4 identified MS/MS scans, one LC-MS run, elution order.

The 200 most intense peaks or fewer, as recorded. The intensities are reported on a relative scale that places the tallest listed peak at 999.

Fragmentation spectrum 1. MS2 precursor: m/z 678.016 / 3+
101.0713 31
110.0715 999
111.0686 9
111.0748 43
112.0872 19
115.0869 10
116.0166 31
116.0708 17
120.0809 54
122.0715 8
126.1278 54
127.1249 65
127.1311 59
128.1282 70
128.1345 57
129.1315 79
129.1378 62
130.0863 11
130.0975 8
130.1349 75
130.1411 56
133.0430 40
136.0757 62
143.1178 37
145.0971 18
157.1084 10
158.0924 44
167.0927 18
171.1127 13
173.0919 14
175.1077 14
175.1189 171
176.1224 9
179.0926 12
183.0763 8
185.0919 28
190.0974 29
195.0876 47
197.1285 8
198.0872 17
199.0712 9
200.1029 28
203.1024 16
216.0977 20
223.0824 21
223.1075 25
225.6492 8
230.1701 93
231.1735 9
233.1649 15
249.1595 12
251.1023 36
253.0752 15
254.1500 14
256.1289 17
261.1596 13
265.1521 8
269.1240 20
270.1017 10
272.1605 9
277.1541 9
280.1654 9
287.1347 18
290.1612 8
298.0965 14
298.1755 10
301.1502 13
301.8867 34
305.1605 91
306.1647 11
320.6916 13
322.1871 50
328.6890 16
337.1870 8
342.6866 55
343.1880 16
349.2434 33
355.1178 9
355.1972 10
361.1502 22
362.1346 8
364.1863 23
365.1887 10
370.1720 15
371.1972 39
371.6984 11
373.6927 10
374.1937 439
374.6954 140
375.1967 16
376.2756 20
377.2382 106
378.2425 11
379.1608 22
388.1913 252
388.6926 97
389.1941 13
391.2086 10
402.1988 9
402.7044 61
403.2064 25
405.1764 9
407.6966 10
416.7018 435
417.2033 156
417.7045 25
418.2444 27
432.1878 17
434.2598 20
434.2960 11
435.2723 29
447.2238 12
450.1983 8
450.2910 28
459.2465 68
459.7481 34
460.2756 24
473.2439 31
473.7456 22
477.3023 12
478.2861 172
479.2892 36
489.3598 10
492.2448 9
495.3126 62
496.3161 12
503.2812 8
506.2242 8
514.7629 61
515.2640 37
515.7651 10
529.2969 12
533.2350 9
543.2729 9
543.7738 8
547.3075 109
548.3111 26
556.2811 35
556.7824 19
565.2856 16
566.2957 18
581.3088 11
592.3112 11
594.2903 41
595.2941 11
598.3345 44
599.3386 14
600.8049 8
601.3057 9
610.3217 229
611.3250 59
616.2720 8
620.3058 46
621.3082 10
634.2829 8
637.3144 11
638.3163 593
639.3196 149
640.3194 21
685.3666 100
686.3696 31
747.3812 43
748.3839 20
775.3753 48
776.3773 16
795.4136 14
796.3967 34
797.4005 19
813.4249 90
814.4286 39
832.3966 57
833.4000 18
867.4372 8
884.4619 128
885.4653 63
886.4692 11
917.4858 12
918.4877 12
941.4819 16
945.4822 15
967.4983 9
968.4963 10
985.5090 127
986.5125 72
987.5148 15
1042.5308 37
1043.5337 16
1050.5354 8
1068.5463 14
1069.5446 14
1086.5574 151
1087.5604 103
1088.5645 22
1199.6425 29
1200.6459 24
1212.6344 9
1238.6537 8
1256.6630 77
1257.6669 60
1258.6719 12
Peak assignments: 175.12 y1 +R | 322.19 y2 +F | 435.27 y3 +I | 598.33 y4 +Y | 685.37 y5 +S | 813.42 y6 +Q | 884.46 y7 +A | 985.51 y8 +T | 1086.56 y9 +T | 1199.64 y10 +L | 1256.66 y11 +G | 377.24 b1 +[TMT6plex]-F | 478.29 b2 +T | 638.32 b3 +C[Carbamidomethyl] | 775.38 b4 +H | 388.19 b4++ | 832.40 b5 +G | 416.70 b5++ | 945.48 b6 +L | 473.24 b6++ | 157.11 y1-H2O | 158.09 y1-NH3 | 305.16 y2-NH3 | 418.24 y3-NH3 | 581.31 y4-NH3 | 795.41 y6-H2O | 796.40 y6-NH3 | 867.44 y7-NH3 | 967.50 y8-H2O | 1068.55 y9-H2O | 1238.65 y11-H2O | 460.28 b2-H2O | 620.31 b3-H2O | 407.70 b5-H2O++ | 514.76 b7-H2O++ | 565.29 b8-H2O++ | 600.80 b9-H2O++ | 349.24 a1 | 450.29 a2 | 610.32 a3 | 747.38 a4 | 917.49 a6 | 143.12 internal GL-CO | 145.10 internal TA-CO | 167.09 internal HG-CO | 171.11 internal GL | 173.09 internal TA | 175.11 internal TT-CO | 185.09 internal TT-H2O | 195.09 internal HG | 198.09 internal QS-H2O | 200.10 internal AQ | 203.10 internal TT | 216.10 internal QS | 223.11 internal SY-CO | 233.16 internal IF-CO | 249.16 internal YI-CO | 251.10 internal SY | 254.15 internal GLT-H2O | 261.16 internal IF | 269.12 internal AQS-H2O | 270.10 internal C[Carbamidomethyl]H-CO | 272.16 internal GLT | 277.15 internal YI | 287.13 internal AQS | 298.10 internal C[Carbamidomethyl]H | 301.15 internal TAQ | 355.12 internal C[Carbamidomethyl]HG | 361.15 internal QSY-H2O | 364.19 internal SYI | 379.16 internal QSY | 402.20 internal TTAQ | 450.20 internal AQSY | 492.24 internal QSYI | 101.07 immonium Q | 110.07 immonium H | 112.09 immonium R-NH3 | 120.08 immonium F | 133.04 immonium C(cam) | 136.08 immonium Y | 230.17 whole tag | 126.13 reporter ion | 127.12 reporter ion | 127.13 reporter ion | 128.13 reporter ion | 128.13 reporter ion | 129.13 reporter ion | 129.14 reporter ion | 130.13 reporter ion | 130.14 reporter ion | 111.07 immonium H 13C | 176.12 y1 13C | 231.17 whole tag 13C | 306.16 y2-NH3 13C | 365.19 internal SYI 13C | 378.24 b1 13C | 388.69 b4++ 13C | 389.19 b4++ 13C2 | 417.20 b5++ 13C | 417.70 b5++ 13C2 | 473.75 b6++ 13C | 479.29 b2 13C | 515.26 b7-H2O++ 13C | 515.77 b7-H2O++ 13C2 | 599.34 y4 13C | 601.31 b9-H2O++ 13C | 611.33 a3 13C | 621.31 b3-H2O 13C | 639.32 b3 13C | 640.32 b3 13C2 | 686.37 y5 13C | 748.38 a4 13C | 776.38 b4 13C | 797.40 y6-NH3 13C | 814.43 y6 13C | 833.40 b5 13C | 885.47 y7 13C | 886.47 y7 13C2 | 918.49 a6 13C | 968.50 y8-H2O 13C | 986.51 y8 13C | 987.51 y8 13C2 | 1069.54 y9-H2O 13C | 1087.56 y9 13C | 1088.56 y9 13C2 | 1200.65 y10 13C | 1257.67 y11 13C | 1258.67 y11 13C2
Proposed peptide: [TMT6plex]-FTC[Carbamidomethyl]HGLTTAQSYIFR via the M+1 peak
Reliability: confident
Close rivals: none in contention
Modified residues: a TMT 6/10/11-plex tag on the N-terminus and carbamidomethylation on C3; Calculated mass: 2030.0247 Da; Bond coverage: 14 of 14; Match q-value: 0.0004; Protein match: Myomesin-1 (Myom1, Q62234); Residues: 776-790; Organism: Mus musculus

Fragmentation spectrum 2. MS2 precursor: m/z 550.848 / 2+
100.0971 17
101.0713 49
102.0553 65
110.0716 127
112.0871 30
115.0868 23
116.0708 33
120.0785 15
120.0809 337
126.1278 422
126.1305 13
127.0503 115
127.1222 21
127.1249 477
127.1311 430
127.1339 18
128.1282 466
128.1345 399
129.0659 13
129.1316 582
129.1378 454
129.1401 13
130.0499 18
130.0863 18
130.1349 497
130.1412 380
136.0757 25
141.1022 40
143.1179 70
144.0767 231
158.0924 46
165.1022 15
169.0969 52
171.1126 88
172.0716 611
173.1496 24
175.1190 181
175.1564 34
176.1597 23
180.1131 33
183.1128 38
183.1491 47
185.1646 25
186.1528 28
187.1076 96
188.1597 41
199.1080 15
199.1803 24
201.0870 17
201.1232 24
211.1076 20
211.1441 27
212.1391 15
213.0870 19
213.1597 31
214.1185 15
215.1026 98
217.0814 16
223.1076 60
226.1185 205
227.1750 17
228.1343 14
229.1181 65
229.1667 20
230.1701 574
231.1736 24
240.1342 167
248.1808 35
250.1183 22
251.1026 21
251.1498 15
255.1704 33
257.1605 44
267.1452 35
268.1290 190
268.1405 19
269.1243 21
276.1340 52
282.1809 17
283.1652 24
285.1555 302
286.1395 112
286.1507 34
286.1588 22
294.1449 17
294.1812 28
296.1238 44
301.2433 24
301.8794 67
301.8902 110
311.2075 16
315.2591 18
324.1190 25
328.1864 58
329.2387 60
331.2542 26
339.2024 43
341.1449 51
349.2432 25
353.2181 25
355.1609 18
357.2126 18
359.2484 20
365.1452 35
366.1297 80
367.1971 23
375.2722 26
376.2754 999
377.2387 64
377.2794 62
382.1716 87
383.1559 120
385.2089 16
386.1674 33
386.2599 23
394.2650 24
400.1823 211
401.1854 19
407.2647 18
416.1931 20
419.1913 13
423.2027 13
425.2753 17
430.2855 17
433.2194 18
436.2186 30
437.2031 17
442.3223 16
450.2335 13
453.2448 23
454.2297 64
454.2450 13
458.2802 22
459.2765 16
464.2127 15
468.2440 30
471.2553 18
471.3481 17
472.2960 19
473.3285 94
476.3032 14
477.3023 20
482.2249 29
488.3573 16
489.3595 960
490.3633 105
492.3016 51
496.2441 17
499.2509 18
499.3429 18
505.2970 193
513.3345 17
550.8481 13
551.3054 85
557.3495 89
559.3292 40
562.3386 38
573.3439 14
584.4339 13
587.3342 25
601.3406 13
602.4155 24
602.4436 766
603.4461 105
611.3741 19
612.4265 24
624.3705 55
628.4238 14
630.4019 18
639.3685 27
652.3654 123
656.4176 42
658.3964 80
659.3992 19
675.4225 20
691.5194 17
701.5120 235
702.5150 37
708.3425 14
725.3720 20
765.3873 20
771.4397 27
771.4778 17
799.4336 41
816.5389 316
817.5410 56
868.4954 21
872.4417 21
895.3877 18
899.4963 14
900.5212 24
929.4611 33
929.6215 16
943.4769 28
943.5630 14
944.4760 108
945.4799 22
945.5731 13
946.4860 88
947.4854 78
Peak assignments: 376.28 y1 +K[TMT6plex] | 489.36 y2 +L | 602.44 y3 +L | 701.51 y4 +V | 816.54 y5 +D | 929.62 y6 +L | 172.07 b2 +NG | 285.16 b3 +L | 400.18 b4 +D | 499.25 b5 +V | 359.25 y1-NH3 | 471.35 y2-H2O | 584.43 y3-H2O | 267.15 b3-H2O | 268.13 b3-NH3 | 382.17 b4-H2O | 383.16 b4-NH3 | 482.22 b5-NH3 | 144.08 a2 | 257.16 a3 | 471.26 a5 | 550.85 prec++ | 143.12 internal GL-CO | 171.11 internal GL | 185.16 internal VL-CO | 187.11 internal DV-CO | 199.18 internal LL-CO | 201.12 internal LD-CO | 213.16 internal VL | 215.10 internal DV | 227.18 internal LL | 229.12 internal LD | 286.14 internal GLD | 328.19 internal LDV | 385.21 internal GLDV | 230.17 whole tag | 126.13 reporter ion | 126.13 reporter ion | 127.12 reporter ion | 127.12 reporter ion | 127.13 reporter ion | 127.13 reporter ion | 128.13 reporter ion | 128.13 reporter ion | 129.13 reporter ion | 129.14 reporter ion | 129.14 reporter ion | 130.13 reporter ion | 130.14 reporter ion | 231.17 whole tag 13C | 286.16 b3 13C | 377.28 y1 13C | 401.19 b4 13C | 490.36 y2 13C | 603.45 y3 13C | 702.52 y4 13C | 817.54 y5 13C
Proposed peptide: NGLDVLLK[TMT6plex]
Reliability: confident
Close rivals: none in contention
Modified residues: a TMT 6/10/11-plex tag on K8; Calculated mass: 1099.6804 Da; Bond coverage: 6 of 7; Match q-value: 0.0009; Protein match: Mitochondrial 2-oxoglutarate/malate carrier protein (Slc25a11, Q9CR62); Residues: 261-268; Organism: Mus musculus

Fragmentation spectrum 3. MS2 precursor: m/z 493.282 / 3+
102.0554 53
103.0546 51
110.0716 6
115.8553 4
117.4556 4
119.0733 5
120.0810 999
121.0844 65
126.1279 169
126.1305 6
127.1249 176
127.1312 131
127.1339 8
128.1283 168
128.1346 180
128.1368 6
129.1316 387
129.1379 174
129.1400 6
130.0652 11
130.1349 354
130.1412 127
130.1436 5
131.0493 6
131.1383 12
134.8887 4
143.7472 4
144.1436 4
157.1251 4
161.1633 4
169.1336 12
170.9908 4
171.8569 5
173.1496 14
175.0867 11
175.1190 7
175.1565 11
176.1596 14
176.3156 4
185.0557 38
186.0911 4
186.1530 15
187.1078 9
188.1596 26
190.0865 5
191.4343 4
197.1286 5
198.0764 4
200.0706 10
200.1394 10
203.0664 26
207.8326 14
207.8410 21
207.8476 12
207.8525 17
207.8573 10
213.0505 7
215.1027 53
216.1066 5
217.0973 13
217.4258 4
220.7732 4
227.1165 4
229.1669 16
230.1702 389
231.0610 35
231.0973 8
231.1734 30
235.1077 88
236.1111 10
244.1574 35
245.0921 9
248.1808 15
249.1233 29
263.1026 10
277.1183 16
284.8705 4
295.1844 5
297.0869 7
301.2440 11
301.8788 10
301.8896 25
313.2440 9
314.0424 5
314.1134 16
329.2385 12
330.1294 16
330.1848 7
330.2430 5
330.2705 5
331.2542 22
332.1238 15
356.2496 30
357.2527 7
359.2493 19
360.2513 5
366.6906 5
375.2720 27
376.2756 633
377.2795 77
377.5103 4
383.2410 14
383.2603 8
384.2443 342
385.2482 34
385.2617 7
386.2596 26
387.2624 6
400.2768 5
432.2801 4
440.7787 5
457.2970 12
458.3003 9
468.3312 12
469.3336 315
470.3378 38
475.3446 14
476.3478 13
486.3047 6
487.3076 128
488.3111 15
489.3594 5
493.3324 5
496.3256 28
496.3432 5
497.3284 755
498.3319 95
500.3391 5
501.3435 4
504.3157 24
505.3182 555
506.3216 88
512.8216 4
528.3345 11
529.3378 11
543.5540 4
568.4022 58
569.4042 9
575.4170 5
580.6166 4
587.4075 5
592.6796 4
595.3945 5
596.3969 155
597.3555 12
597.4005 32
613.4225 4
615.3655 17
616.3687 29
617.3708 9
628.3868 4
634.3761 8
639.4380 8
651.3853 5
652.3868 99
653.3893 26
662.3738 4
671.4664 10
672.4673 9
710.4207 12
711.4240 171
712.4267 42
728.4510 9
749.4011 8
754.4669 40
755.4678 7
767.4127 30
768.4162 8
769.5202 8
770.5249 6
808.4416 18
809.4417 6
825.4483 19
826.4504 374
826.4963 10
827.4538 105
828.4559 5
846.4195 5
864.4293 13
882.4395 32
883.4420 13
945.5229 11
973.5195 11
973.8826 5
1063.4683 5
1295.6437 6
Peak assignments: 376.28 y1 +K[TMT6plex] | 505.32 y2 +E | 652.39 y3 +F | 767.41 y4 +D | 882.44 y5 +D | 384.24 b2 +[TMT6plex]-PG | 497.33 b3 +L | 596.40 b4 +V | 711.42 b5 +D | 826.45 b6 +D | 973.52 b7 +F | 359.25 y1-NH3 | 487.31 y2-H2O | 244.16 y2-H2O++ | 634.38 y3-H2O | 749.40 y4-H2O | 864.43 y5-H2O | 808.44 b6-H2O | 356.25 a2 | 469.33 a3 | 568.40 a4 | 945.52 a7 | 187.11 internal VD-CO | 203.07 internal DD-CO | 215.10 internal VD | 231.06 internal DD | 235.11 internal DF-CO | 249.12 internal FE-CO | 263.10 internal DF | 277.12 internal FE | 330.13 internal VDD | 102.06 immonium E | 120.08 immonium F | 230.17 whole tag | 126.13 reporter ion | 126.13 reporter ion | 127.12 reporter ion | 127.13 reporter ion | 127.13 reporter ion | 128.13 reporter ion | 128.13 reporter ion | 128.14 reporter ion | 129.13 reporter ion | 129.14 reporter ion | 129.14 reporter ion | 130.13 reporter ion | 130.14 reporter ion | 130.14 reporter ion | 131.14 reporter ion | 121.08 immonium F 13C | 216.11 internal VD 13C | 231.17 whole tag 13C | 236.11 internal DF-CO 13C | 357.25 a2 13C | 360.25 y1-NH3 13C | 377.28 y1 13C | 385.25 b2 13C | 470.34 a3 13C | 488.31 y2-H2O 13C | 498.33 b3 13C | 506.32 y2 13C | 569.40 a4 13C | 597.40 b4 13C | 653.39 y3 13C | 712.43 b5 13C | 768.42 y4 13C | 809.44 b6-H2O 13C | 827.45 b6 13C | 828.46 b6 13C2 | 883.44 y5 13C
Proposed peptide: [TMT6plex]-PGLVDDFEK[TMT6plex]
Reliability: confident
Close rivals: none in contention
Modified residues: a TMT 6/10/11-plex tag on the N-terminus and a TMT 6/10/11-plex tag on K9; Calculated mass: 1476.8230 Da; Bond coverage: 7 of 8; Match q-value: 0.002; Protein match: ATP synthase peripheral stalk subunit d, mitochondrial (Atp5pd, Q9DCX2); Residues: 64-72; Organism: Mus musculus

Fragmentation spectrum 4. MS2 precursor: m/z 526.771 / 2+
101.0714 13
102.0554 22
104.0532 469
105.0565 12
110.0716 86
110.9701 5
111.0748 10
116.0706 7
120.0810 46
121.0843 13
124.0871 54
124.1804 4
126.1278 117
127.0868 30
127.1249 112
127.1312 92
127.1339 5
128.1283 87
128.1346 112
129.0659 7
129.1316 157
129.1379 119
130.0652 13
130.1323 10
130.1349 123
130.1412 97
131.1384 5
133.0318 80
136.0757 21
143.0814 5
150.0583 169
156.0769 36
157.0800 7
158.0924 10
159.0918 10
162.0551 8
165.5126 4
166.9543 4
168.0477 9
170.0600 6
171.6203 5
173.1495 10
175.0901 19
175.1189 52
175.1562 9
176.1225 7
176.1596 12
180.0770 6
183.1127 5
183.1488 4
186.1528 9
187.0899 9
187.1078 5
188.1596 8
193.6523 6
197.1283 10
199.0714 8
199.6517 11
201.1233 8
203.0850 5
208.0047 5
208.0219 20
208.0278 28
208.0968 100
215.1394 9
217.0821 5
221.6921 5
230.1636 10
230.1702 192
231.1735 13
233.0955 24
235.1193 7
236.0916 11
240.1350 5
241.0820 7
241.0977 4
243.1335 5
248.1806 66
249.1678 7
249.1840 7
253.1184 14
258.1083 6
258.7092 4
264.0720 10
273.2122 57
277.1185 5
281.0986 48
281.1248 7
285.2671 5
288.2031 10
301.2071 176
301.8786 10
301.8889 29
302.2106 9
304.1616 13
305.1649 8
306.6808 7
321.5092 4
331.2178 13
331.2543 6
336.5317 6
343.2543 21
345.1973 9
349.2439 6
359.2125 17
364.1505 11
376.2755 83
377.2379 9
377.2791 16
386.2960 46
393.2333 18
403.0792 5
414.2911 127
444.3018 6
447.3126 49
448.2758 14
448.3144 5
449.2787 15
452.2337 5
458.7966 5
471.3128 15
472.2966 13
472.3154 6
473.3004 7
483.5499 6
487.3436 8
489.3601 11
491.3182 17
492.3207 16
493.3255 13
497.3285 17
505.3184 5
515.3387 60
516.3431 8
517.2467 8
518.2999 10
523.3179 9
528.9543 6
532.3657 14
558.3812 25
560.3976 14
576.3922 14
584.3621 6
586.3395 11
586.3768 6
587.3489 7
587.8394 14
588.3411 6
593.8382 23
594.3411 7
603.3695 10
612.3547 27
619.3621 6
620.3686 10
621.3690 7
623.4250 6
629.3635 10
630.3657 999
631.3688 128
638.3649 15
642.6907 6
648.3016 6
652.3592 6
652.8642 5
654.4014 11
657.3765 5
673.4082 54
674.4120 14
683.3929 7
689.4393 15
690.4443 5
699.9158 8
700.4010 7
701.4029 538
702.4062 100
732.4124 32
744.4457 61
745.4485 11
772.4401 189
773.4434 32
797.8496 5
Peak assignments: 150.06 y1 +M | 281.10 y2 +M | 301.21 b1 +[TMT6plex]-A | 414.29 b2 +I | 515.34 b3 +T | 630.37 b4 +D | 701.40 b5 +A | 772.44 b6 +A | 497.33 b3-H2O | 612.35 b4-H2O | 683.39 b5-H2O | 273.21 a1 | 386.30 a2 | 487.34 a3 | 673.41 a5 | 744.45 a6 | 143.08 internal AA | 175.09 internal AM-CO | 197.13 internal IT-H2O | 199.07 internal TD-H2O | 203.09 internal AM | 215.14 internal IT | 217.08 internal TD | 258.11 internal DAA | 104.05 immonium M | 230.17 whole tag | 126.13 reporter ion | 127.12 reporter ion | 127.13 reporter ion | 127.13 reporter ion | 128.13 reporter ion | 128.13 reporter ion | 129.13 reporter ion | 129.14 reporter ion | 130.13 reporter ion | 130.13 reporter ion | 130.14 reporter ion | 131.14 reporter ion | 105.06 immonium M 13C | 231.17 whole tag 13C | 302.21 b1 13C | 516.34 b3 13C | 631.37 b4 13C | 674.41 a5 13C | 702.41 b5 13C | 745.45 a6 13C | 773.44 b6 13C
Proposed peptide: [TMT6plex]-AITDAAMM
Reliability: confident
Close rivals: none in contention
Modified residues: a TMT 6/10/11-plex tag on the N-terminus; Calculated mass: 1051.5245 Da; Bond coverage: 7 of 7; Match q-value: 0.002

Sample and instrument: Source organism: Mus musculus. The study examines sex differences in mouse heart proteomes across the genetically diverse Collaborative Cross founder strains, in four core genotypes mice separating hormonal from chromosomal effects, and in embryonic day 9.5 hearts. Adult hearts were quantified with TMT 10-plex sets mixing sexes and strains or genotypes; embryonic hearts were analysed label-free. Experimental condition: material: heart; mixed conditions: sexes and strains or genotypes in one TMT set; fraction: 3. Protease used: trypsin. The mass spectrometer used was Q Exactive HF, with HCD as the fragmentation method.